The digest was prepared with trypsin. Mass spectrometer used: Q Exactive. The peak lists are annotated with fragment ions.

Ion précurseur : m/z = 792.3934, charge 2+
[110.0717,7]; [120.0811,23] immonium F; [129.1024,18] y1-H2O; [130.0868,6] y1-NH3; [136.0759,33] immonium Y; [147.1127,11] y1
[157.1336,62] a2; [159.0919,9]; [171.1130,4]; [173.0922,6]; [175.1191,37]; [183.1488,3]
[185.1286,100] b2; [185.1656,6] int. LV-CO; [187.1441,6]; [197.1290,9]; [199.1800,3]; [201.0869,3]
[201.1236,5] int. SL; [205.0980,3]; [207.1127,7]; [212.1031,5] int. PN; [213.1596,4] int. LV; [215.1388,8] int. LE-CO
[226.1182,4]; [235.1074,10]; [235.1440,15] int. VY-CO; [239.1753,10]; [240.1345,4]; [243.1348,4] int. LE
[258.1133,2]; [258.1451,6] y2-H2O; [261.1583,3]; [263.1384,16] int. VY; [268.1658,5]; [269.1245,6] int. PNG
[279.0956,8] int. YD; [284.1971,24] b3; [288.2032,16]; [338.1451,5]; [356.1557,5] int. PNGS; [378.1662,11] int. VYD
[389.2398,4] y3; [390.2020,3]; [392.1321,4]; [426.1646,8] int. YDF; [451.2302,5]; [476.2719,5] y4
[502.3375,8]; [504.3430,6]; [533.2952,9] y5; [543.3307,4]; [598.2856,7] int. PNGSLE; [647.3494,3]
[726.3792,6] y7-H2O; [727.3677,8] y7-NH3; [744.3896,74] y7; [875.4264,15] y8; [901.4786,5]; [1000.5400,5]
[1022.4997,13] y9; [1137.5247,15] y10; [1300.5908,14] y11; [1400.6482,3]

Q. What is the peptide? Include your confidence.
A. ALVYDFMPNGSLEK
Est. probability: 99%

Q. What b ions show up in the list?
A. b2 and b3.

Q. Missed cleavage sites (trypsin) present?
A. There are none.

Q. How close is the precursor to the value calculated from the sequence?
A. Expected m/z 792.3923; deviation +1.3 ppm.